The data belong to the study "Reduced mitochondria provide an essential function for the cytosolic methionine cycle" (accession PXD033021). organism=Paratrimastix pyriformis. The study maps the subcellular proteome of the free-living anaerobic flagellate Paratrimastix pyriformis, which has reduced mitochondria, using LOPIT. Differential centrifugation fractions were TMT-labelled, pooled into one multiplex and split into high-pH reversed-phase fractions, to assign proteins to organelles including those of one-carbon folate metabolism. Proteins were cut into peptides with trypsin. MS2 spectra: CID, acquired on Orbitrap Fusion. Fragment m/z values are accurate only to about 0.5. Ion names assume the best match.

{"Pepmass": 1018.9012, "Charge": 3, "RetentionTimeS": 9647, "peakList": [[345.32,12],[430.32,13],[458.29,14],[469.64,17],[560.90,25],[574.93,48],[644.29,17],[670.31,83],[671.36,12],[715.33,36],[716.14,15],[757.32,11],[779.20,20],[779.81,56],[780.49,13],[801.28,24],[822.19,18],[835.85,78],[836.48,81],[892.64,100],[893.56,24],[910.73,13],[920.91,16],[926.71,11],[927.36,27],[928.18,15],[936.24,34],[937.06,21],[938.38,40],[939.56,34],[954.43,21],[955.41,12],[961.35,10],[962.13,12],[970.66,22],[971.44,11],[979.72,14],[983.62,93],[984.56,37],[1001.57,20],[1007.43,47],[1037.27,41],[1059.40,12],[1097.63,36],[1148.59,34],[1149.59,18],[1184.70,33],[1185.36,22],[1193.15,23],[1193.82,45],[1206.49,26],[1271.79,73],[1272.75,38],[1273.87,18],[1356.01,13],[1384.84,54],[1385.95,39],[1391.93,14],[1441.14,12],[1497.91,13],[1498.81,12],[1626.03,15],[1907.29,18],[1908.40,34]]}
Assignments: 345.32 (b1) | 430.32 (y4) | 458.29 (b2) | 469.64 (b6++) | 574.93 (b8++) | 644.29 (y6) | 670.31 (b4) | 671.36 (b4 isotope) | 715.33 (b11++) | 779.81 (b12++) | 801.28 (b5) | 835.85 (b13++) | 892.64 (b14++) | 936.24 (b15++) | 938.38 (b6) | 954.43 (y18++) | 970.66 (b16-H2O++) | 979.72 (b16++) | 983.62 (y9) | 984.56 (y9 isotope) | 1001.57 (y19-H2O++) | 1059.40 (y20++) | 1097.63 (y10) | 1148.59 (b8) | 1184.70 (y11) | 1193.15 (y22++) | 1206.49 (b20++) | 1271.79 (y12) | 1272.75 (y12 isotope) | 1356.01 (y25++) | 1384.84 (y13) | 1385.95 (y13 isotope) | 1441.14 (b25++) | 1497.91 (y14) | 1498.81 (y14 isotope) | 1626.03 (y15)
Top candidate: [+229.1629]-DIPDMHPLPALQILSSNPEITLGVVR (prob. 99%)
Monoisotopic mass: 3053.6786 Da
Mass error: +1.0 ppm
Intensity explained: 65%
Bonds covered: 16 of 25
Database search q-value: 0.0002
Protein match: Vacuolar protein sorting-associated protein 11 homolog (PAPYR_4711, A0ABQ8UJK0)
Species: Paratrimastix pyriformis
Order taken from the database: P3-D4, P7-L8, P9-L11, P18-I20, T21-L22, G23-V25